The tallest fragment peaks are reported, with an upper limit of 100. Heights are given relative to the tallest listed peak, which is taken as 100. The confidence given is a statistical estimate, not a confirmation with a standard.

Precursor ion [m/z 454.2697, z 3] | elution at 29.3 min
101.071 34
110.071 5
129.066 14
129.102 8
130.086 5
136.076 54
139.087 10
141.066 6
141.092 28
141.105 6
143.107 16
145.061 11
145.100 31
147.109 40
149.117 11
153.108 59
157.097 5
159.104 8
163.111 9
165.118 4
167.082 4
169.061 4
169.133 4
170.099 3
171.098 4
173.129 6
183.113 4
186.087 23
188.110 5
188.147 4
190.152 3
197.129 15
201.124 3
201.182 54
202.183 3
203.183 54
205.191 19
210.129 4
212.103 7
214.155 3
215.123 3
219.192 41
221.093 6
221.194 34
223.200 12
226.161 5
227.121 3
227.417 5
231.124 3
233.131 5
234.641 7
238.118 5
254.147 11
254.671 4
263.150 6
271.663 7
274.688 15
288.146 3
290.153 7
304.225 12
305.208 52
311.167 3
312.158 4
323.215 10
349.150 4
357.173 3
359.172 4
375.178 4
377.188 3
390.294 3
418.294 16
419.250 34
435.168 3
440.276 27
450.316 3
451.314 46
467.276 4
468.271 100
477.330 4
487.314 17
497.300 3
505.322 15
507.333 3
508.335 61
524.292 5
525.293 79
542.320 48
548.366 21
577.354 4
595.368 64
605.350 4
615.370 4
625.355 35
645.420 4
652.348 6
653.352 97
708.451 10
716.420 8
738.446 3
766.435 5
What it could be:
1. (itraq8)-YGQLSGK(itraq8): high
Mods: an iTRAQ 8-plex tag on the N-terminus and an iTRAQ 8-plex tag on K7; Elemental formula: C47[13C]14H101N15[15N]2O17; Calculated mass: 1359.7972 Da; Share of listed intensity explained: 42%; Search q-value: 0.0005; Precursor neutral mass: 1359.787 Da; Order not fixed by the main ion series: none
Assignments:
mz,ion
101.071,Q immonium
136.076,Y immonium
226.161,y1++
254.671,y2++
305.208,intact tag
440.276,a1+
451.314,y1+
468.271,b1+
497.300,a2+
508.335,y2+
525.293,b2+
577.354,y3-H2O+
595.368,y3+
625.355,a3+
653.352,b3+
708.451,y4+
766.435,b4+

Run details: Sample organism: Capra hircus. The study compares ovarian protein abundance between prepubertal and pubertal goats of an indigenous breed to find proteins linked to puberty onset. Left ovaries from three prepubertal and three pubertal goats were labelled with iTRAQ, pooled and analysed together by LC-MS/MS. The sample: strain: Anhui white goat; material: ovary; itraq mix: prepubertal and pubertal ovaries. Peptides were produced with trypsin as the protease. The spectra were recorded on Q Exactive HF.